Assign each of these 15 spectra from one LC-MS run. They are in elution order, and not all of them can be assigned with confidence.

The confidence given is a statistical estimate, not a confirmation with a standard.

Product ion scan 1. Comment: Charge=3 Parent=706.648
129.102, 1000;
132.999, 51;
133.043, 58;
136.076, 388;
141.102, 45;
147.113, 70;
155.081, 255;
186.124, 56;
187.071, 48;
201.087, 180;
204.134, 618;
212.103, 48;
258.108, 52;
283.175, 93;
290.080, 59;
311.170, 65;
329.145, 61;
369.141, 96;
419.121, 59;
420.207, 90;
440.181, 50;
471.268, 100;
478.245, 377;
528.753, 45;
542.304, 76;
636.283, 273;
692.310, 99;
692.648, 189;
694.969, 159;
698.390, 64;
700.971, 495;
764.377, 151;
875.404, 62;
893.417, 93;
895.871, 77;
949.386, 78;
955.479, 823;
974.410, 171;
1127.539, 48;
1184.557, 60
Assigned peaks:
- y1 +K, 147.113
- y2 +G, 204.134
- y4 +TD, 420.207
- y6 +TD, 636.283
- y7 +K, 764.377
- y8 +E, 893.417
- y9^2 +Y, 528.753
- y11 +GA, 1184.557
- y16^2, 895.871
- y1-H2O, 129.102
- y2-H2O, 186.124
- y8-H2O, 875.404
- b2-NH3, 212.103
- b3-NH3, 311.170
- b17-NH3^2, 949.386
- parent-NH3^3, 700.971
- internal-C[+57.0215]EE, 419.121
- immonium C(cam), 133.043
- immonium Y, 136.076
Call: [+43.0058]-KGVC[+57.0215]EETSGAYEKTDTDGK
Chance of being right: 0.99
Intensity explained: 55%
Order taken from the database: K1-V3, C4-S8, G9-A10, T14-D15, T16-D17

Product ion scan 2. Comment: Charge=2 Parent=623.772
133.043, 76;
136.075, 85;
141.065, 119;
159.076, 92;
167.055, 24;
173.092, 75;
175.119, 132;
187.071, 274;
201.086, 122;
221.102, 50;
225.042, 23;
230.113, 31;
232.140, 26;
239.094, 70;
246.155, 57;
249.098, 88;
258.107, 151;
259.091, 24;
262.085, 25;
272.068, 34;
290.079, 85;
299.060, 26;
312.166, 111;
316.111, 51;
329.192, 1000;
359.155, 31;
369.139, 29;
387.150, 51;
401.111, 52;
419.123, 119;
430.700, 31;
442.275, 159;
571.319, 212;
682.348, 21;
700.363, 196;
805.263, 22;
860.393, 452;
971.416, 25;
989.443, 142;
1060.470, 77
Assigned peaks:
- y1 +R, 175.119
- y2 +G, 232.140
- y3 +P, 329.192
- y4 +I, 442.275
- y5 +E, 571.319
- y6 +E, 700.363
- y7 +C[+57.0215], 860.393
- y7^2, 430.700
- y8 +E, 989.443
- y9 +A, 1060.470
- b2 +AD, 187.071
- b3 +A, 258.107
- b4 +E, 387.150
- b7 +C[+57.0215]EE, 805.263
- y3-NH3, 312.166
- y6-H2O, 682.348
- y8-H2O, 971.416
- b4-H2O, 369.139
- a2, 159.076
- a3, 230.113
- a4, 359.155
- internal-AE-CO, 173.092
- internal-AE, 201.086
- internal-EE, 259.091
- internal-EC[+57.0215]-CO, 262.085
- internal-EC[+57.0215]-H2O, 272.068
- internal-EC[+57.0215], 290.079
- internal-DAE, 316.111
- internal-EC[+57.0215]E-H2O, 401.111
- internal-EC[+57.0215]E, 419.123
- immonium C(cam), 133.043
Call: ADAEC[+57.0215]EEIPGR
Chance of being right: 0.99
Intensity explained: 88%
Order taken from the database: A1-D2

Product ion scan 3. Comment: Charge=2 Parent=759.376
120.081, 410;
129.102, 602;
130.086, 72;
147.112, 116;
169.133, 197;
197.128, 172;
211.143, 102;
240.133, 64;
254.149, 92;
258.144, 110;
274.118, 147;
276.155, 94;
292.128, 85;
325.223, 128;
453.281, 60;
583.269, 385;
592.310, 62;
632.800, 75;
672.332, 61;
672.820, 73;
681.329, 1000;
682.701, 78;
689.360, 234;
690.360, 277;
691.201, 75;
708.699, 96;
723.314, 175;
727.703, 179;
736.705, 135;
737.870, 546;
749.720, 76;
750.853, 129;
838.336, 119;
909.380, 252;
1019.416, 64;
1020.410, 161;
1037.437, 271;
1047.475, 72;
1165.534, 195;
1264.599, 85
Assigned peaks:
- y1 +K, 147.112
- y2 +E, 276.155
- y7, 723.314
- y8 +D, 838.336
- y9 +A, 909.380
- y10 +Q, 1037.437
- y11 +K, 1165.534
- y11^2, 583.269
- y12 +V, 1264.599
- y12^2, 632.800
- y13^2 +P, 681.329
- b2 +[+43.0058]-IP, 254.149
- y1-NH3, 130.086
- y2-H2O, 258.144
- y10-H2O, 1019.416
- y10-NH3, 1020.410
- y13-NH3^2, 672.820
- a1, 129.102
- a3, 325.223
- parent-NH3^2, 750.853
- internal-PV-CO, 169.133
- internal-PV, 197.128
- internal-PVKQ, 453.281
Call: [+43.0058]-IPVKQADSGSSEEK
Chance of being right: 0.99
Intensity explained: 63%
Order taken from the database: S8-E12

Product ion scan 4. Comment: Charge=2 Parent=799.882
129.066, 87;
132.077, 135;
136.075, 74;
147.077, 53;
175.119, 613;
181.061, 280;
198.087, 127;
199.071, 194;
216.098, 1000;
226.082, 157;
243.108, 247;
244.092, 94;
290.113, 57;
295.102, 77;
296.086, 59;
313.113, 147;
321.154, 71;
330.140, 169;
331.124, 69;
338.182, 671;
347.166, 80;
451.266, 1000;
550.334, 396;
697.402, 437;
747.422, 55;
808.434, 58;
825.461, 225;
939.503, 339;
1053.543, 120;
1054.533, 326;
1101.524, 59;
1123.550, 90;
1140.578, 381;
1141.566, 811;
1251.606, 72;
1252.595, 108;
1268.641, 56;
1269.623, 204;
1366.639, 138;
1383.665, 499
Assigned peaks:
- y1 +R, 175.119
- y2 +Y, 338.182
- y3 +L, 451.266
- y4 +V, 550.334
- y5 +F, 697.402
- y6 +Q, 825.461
- y7 +N, 939.503
- y8 +N[+0.9840], 1054.533
- y9 +S, 1141.566
- y10 +Q, 1269.623
- y11 +N, 1383.665
- b2 +SQ, 216.098
- b3 +N, 330.140
- y2-NH3, 321.154
- y6-NH3, 808.434
- y9-H2O, 1123.550
- y10-H2O, 1251.606
- y10-NH3, 1252.595
- y11-NH3, 1366.639
- b2-H2O, 198.087
- b2-NH3, 199.071
- b3-NH3, 313.113
- internal-QN, 243.108
- internal-QSN[+0.9840], 331.124
- immonium Y, 136.075
Call: SQNQSN[+0.9840]NQFVLYR
Chance of being right: 0.75
Not ruled out: SQNQ[+0.9840]SNNQFVLYR (0.20)
These differ only in where the modification sits.

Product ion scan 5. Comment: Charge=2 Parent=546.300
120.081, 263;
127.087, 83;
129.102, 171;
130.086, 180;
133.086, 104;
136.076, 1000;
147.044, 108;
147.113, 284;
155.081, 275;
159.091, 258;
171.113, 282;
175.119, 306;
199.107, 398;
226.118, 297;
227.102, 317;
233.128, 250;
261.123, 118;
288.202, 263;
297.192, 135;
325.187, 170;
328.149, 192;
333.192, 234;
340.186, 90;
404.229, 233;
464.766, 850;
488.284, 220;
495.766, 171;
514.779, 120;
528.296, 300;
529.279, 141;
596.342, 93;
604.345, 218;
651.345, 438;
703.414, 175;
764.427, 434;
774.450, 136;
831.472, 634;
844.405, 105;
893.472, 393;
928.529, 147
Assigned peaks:
- y1 +K, 147.113
- y2 +W, 333.192
- y3 +A, 404.229
- y5 +TV, 604.345
- y6 +V, 703.414
- y7 +A, 774.450
- y8 +G, 831.472
- y9 +P, 928.529
- y9^2, 464.766
- b2 +YP, 261.123
- y1-H2O, 129.102
- y1-NH3, 130.086
- a2, 233.128
- internal-PG-CO, 127.087
- internal-PG, 155.081
- internal-AV, 171.113
- internal-PGA, 226.118
- internal-PGAV, 325.187
- immonium Y, 136.076
- immonium W, 159.091
Call: YPGAVTVAWK
Chance of being right: 0.99
Intensity explained: 57%
Order taken from the database: T6-V7

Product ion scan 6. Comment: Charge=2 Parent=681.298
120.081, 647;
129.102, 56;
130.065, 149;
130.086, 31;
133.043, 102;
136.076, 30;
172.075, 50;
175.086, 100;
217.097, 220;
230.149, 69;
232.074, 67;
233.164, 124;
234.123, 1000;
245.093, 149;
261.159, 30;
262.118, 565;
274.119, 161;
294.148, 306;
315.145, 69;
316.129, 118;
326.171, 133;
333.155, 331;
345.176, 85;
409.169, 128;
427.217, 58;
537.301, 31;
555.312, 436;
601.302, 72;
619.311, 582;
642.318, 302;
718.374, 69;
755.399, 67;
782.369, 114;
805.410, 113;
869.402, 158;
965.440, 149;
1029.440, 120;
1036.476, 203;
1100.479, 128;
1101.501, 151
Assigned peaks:
- y2 +M[+15.9949]K, 294.148
- y3 +D, 409.169
- y5 +PL, 619.311
- y6 +Y, 782.369
- y7 +S, 869.402
- y8 +C[+57.0215], 1029.440
- y9 +A, 1100.479
- b2 +NF, 262.118
- b3 +A, 333.155
- y1-H2O, 129.102
- y1-NH3, 130.086
- y2-CH4SO, 230.149
- y3-CH4SO, 345.176
- y5-CH4SO, 555.312
- y5-H2O, 601.302
- y6-CH4SO, 718.374
- y7-CH4SO, 805.410
- y8-CH4SO, 965.440
- y9-CH4SO, 1036.476
- b2-NH3, 245.093
- b3-H2O, 315.145
- b3-NH3, 316.129
- a2, 234.123
- internal-AC[+57.0215], 232.074
- internal-PLD, 326.171
- immonium F, 120.081
- immonium C(cam), 133.043
- immonium Y, 136.076
Call: NFAC[+57.0215]SYPLDM[+15.9949]K
Chance of being right: 0.99
Intensity explained: 81%
Order taken from the database: N1-F2, P7-L8, M10-K11

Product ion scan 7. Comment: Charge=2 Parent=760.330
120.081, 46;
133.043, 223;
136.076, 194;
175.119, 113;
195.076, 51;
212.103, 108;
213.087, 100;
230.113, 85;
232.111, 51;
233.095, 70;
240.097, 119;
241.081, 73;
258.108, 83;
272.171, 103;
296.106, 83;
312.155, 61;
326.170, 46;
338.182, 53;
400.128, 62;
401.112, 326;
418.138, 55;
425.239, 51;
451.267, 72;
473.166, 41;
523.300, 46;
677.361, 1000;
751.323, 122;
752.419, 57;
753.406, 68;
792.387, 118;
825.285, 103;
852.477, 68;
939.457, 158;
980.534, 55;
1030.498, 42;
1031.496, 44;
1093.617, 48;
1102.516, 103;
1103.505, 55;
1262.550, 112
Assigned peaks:
- y1 +R, 175.119
- y2 +Y, 338.182
- y3 +L, 451.267
- y5 +PE, 677.361
- y6 +D, 792.387
- y7 +F, 939.457
- y8 +Y, 1102.516
- y9 +C[+57.0215], 1262.550
- b2 +QE, 258.108
- b3 +C[+57.0215], 418.138
- b2-H2O, 240.097
- b2-NH3, 241.081
- b3-H2O, 400.128
- b3-NH3, 401.112
- b6-H2O, 825.285
- a2, 230.113
- parent-H2O^2, 751.323
- internal-DP, 213.087
- immonium F, 120.081
- immonium C(cam), 133.043
- immonium Y, 136.076
Call: QEC[+57.0215]YFDPELYR
Chance of being right: 0.99
Intensity explained: 74%
Order taken from the database: Q1-E2, P7-E8
Probably co-isolated: LPDVLQVSAAPPGPR (2+, m/z 758.93): y2 272.171, b3 326.170, b4 425.239, y5 523.300, b8 852.477

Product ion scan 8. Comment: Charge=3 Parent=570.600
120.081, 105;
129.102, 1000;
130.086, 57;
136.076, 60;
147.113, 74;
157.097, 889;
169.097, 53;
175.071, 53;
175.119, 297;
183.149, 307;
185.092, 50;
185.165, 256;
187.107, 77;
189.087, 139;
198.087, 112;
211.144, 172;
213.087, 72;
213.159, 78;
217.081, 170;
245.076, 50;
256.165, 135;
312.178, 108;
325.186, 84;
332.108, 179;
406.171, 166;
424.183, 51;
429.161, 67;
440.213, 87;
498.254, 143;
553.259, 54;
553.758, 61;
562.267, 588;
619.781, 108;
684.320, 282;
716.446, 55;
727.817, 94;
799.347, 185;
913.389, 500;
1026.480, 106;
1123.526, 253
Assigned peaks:
- y1 +R, 175.119
- y2 +H, 312.178
- y3 +W, 498.254
- y6 +DGE, 799.347
- y7 +N, 913.389
- y9 +PI, 1123.526
- y9^2, 562.267
- y10^2 +D, 619.781
- y12^2 +SE, 727.817
- b1 +[+43.0058]-L, 157.097
- b2 +V, 256.165
- b6, 684.320
- b9 +IND, 1026.480
- y9-H2O^2, 553.259
- y9-NH3^2, 553.758
- b3-H2O, 325.186
- a1, 129.102
- internal-VS-H2O, 169.097
- internal-PI-CO, 183.149
- internal-DP-CO, 185.092
- internal-VS, 187.107
- internal-SE-CO, 189.087
- internal-PI, 211.144
- internal-DP, 213.087
- internal-SE, 217.081
- internal-ED, 245.076
- internal-SED, 332.108
- internal-SEDP, 429.161
- internal-DPIN, 440.213
Call: [+43.0058]-LVSEDPINDGEWHR
Chance of being right: 0.99
Intensity explained: 86%
Order taken from the database: S3-E4, G10-E11

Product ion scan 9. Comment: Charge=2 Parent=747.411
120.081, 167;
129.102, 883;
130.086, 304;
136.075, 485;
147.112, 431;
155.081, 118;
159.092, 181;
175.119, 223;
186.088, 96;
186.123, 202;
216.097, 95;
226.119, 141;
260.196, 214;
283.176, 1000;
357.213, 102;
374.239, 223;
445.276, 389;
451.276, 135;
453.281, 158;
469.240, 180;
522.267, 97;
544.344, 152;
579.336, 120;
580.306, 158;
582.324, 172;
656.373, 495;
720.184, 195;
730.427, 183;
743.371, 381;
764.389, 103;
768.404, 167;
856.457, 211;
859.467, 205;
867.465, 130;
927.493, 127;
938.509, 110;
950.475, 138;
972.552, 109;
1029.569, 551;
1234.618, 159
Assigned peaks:
- y1 +K, 147.112
- y2 +I, 260.196
- y3 +N, 374.239
- y4 +A, 445.276
- y5 +V, 544.344
- y6 +W, 730.427
- y7 +E, 859.467
- y8 +L, 972.552
- y9 +G, 1029.569
- y10^2 +K, 579.336
- y12^2 +PG, 656.373
- b6, 522.267
- b8 +LE, 764.389
- b9 +W, 950.475
- b12 +VAN, 1234.618
- y1-H2O, 129.102
- y1-NH3, 130.086
- y3-NH3, 357.213
- a2, 155.081
- internal-AN, 186.088
- internal-GK, 186.123
- internal-APG, 226.119
- internal-PGK, 283.176
- internal-PGKGL, 453.281
- internal-PGKGLE, 582.324
- immonium W, 159.092
Call: [-17.0265]-QAPGKGLEWVANIK
Chance of being right: 0.99
Intensity explained: 71%
Order taken from the database: Q1-A2, P3-G4
Probably co-isolated: GGTLGTPQTGSENDALYEYLR (3+, m/z 748.03): y1 175.119, b3 216.097, y4 580.306, y5 743.371, y6 856.457, y7 927.493

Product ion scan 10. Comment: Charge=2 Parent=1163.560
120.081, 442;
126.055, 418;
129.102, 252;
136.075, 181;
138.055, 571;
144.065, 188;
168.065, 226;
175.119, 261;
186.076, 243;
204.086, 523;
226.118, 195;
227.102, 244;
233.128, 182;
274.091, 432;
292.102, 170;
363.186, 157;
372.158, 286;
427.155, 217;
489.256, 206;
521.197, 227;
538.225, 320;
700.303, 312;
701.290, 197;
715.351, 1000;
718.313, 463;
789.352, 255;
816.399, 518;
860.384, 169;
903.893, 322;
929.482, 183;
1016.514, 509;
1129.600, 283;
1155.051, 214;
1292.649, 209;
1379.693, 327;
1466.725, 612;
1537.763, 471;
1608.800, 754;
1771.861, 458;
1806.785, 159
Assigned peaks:
- y1 +R, 175.119
- y3 +QW, 489.256
- y5 +PE, 715.351
- y6 +T, 816.399
- y7 +L, 929.482
- y8 +S, 1016.514
- y9 +L, 1129.600
- y11 +SY, 1379.693
- y12 +S, 1466.725
- y13 +A, 1537.763
- y14 +A, 1608.800
- y15 +Y, 1771.861
- b4, 427.155
- b6 +KY, 718.313
- b7 +A, 789.352
- b8 +A, 860.384
- b5-NH3, 538.225
- b6-H2O, 700.303
- b6-NH3, 701.290
- parent-NH3^2, 1155.051
- internal-PE, 227.102
- immonium Y, 136.075
Call: [-17.0265]-QSNNKYAASSYLSLTPEQWR
Chance of being right: 0.99
Intensity explained: 61%
Order taken from the database: Q1-N4, S10-Y11, P16-E17, Q18-W19

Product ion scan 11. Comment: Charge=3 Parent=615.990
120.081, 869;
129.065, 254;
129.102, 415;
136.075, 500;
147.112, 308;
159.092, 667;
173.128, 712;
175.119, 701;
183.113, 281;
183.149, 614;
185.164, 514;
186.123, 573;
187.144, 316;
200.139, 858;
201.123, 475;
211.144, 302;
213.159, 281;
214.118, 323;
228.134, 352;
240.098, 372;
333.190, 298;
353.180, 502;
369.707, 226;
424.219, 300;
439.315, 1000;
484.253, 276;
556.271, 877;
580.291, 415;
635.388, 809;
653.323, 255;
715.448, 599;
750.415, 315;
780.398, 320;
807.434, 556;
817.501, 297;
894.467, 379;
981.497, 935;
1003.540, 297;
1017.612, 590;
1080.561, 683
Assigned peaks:
- y1 +R, 175.119
- y5, 635.388
- y6 +N[+0.9840], 750.415
- y7 +G, 807.434
- y8 +S, 894.467
- y9 +S, 981.497
- y10 +V, 1080.561
- b5, 556.271
- b6 +P, 653.323
- b2-H2O, 240.098
- b3-H2O, 353.180
- b4-H2O, 424.219
- immonium F, 120.081
Call: EQLANPIVSSGN[+0.9840]SLFLR
Chance of being right: 0.90
Intensity explained: 39%
Order taken from the database: E1-N5, S13-L16

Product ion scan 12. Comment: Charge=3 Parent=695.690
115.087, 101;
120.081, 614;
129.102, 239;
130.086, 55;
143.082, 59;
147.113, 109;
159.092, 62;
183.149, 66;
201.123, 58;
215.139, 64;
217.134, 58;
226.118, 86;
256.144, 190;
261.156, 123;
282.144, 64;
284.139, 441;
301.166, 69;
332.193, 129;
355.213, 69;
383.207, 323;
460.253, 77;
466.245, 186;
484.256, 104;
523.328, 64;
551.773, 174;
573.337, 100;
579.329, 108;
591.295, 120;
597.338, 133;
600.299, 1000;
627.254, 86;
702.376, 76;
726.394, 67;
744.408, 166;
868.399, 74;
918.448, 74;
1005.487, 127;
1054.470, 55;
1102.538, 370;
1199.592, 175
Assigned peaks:
- y1 +K, 147.113
- y2 +N, 261.156
- y3 +A, 332.193
- y4 +Q, 460.253
- y5 +L, 573.337
- y6 +E, 702.376
- y8 +SE, 918.448
- y9 +S, 1005.487
- y10 +P, 1102.538
- y10^2, 551.773
- y11 +P, 1199.592
- y11^2, 600.299
- y1-H2O, 129.102
- y1-NH3, 130.086
- y11-H2O^2, 591.295
- internal-TV, 201.123
- internal-TL, 215.139
- internal-PPS, 282.144
- immonium F, 120.081
Call: [+42.0106]-ANPTVTLFPPSSEELQANK
Chance of being right: 0.99
Intensity explained: 59%
Order taken from the database: A1-F8, S12-E13

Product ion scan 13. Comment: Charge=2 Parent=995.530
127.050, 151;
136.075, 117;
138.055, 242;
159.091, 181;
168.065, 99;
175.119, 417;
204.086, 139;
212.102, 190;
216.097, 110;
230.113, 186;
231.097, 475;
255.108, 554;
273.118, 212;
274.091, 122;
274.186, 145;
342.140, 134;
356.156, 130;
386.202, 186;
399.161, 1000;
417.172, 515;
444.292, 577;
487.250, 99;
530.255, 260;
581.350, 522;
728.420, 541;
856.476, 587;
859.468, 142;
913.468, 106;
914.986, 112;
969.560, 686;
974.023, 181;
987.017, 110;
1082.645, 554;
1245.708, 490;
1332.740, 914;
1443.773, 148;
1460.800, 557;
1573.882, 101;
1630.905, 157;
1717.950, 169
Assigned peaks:
- y1 +R, 175.119
- y2 +V, 274.186
- y4 +GL, 444.292
- y5 +H, 581.350
- y6 +F, 728.420
- y7 +Q, 856.476
- y8 +L, 969.560
- y9 +L, 1082.645
- y10 +Y, 1245.708
- y11 +S, 1332.740
- y12 +Q, 1460.800
- y13 +L, 1573.882
- y14 +G, 1630.905
- y15^2 +S, 859.468
- b2 +[+43.0058]-TQ, 273.118
- b4 +SG, 417.172
- b5 +L, 530.255
- y12-NH3, 1443.773
- y16-NH3^2, 914.986
- b2-H2O, 255.108
- b3-H2O, 342.140
- b4-H2O, 399.161
- parent-NH3^2, 987.017
- internal-QS, 216.097
- internal-QSGL, 386.202
- immonium Y, 136.075
Call: [+43.0058]-TQSGLQSYLLQFHGLVR
Chance of being right: 0.99
Intensity explained: 80%
Order taken from the database: T1-Q2, G14-L15

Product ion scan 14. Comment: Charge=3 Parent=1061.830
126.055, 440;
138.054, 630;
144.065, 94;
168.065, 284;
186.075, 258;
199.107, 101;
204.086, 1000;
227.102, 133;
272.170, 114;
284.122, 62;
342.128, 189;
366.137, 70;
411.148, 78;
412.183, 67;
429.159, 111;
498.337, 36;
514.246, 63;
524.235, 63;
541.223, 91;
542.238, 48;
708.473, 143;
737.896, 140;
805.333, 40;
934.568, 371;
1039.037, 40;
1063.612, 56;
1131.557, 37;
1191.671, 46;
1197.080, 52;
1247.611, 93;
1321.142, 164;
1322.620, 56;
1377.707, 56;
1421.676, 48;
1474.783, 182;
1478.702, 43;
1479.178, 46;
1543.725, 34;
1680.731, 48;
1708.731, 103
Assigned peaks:
- y2 +PR, 272.170
- y4 +LI, 498.337
- y6 +PI, 708.473
- y8 +PE, 934.568
- y9 +E, 1063.612
- y10 +Q, 1191.671
- y13 +PGE, 1474.783
- y13^2, 737.896
- y20^2, 1131.557
- y21^2 +M, 1197.080
- y22^2 +T, 1247.611
- y23^2 +F, 1321.142
- y26^2 +DSI, 1478.702
- b2 +PE, 227.102
- b3 +D, 342.128
- b4 +S, 429.159
- b5 +I, 542.238
- b14^2, 805.333
- b15 +V, 1708.731
- b4-H2O, 411.148
- b5-H2O, 524.235
- a2, 199.107
- a5, 514.246
- a15, 1680.731
- internal-PGE, 284.122
- internal-PGEQ, 412.183
- internal-PGEQE, 541.223
Call: PEDSIFTMADRGEC[+57.0215]VPGEQEPEPILIPR via the M+1 peak
Chance of being right: 0.90
Intensity explained: 47%
Order taken from the database: P1-E2, A9-C14, P16-E18, P21-E22, P23-I24, P27-R28

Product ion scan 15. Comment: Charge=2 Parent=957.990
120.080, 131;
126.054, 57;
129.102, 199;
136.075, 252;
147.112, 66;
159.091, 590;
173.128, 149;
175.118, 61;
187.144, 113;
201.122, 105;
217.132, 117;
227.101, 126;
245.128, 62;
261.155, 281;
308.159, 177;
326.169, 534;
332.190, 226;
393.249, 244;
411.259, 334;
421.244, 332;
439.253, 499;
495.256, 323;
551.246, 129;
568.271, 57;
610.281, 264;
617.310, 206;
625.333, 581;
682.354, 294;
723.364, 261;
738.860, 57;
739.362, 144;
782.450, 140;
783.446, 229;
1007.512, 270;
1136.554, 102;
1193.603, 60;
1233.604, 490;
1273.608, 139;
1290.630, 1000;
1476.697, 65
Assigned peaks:
- y1 +K, 147.112
- y2 +N, 261.155
- y3 +A, 332.190
- y4 +Y, 495.256
- y5 +D, 610.281
- y6 +L, 723.364
- y9 +GNI, 1007.512
- y10 +E, 1136.554
- y11 +P, 1233.604
- y11^2, 617.310
- y12 +G, 1290.630
- y13 +W, 1476.697
- y13^2, 738.860
- b3 +[-17.0265]-QLT, 326.169
- b4 +L, 439.253
- b5 +W, 625.333
- b6 +G, 682.354
- y1-H2O, 129.102
- y12-NH3, 1273.608
- b3-H2O, 308.159
- b4-H2O, 421.244
- a4, 411.259
- internal-PE, 227.101
- immonium Y, 136.075
- immonium W, 159.091
Call: [-17.0265]-QLTLWGPEGNILDYANK
Chance of being right: 0.90
Intensity explained: 81%
Order taken from the database: Q1-T3, G9-I11

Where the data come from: Organism of origin: Homo sapiens. Urine ultrafiltration separating proteins (retentate, digested) from endogenous peptides (filtrate); each fractionated into pooled fractions (3-5, 6, 7-9); LC-MS/MS on Q Exactive, duplicate injections. Conditions of this sample: material: urine; clinical group: healthy; extract: protein fraction (ultrafiltration retentate, digested); fraction: fraction 3-5; method: LC-MS/MS, Q Exactive. Fragmented using HCD.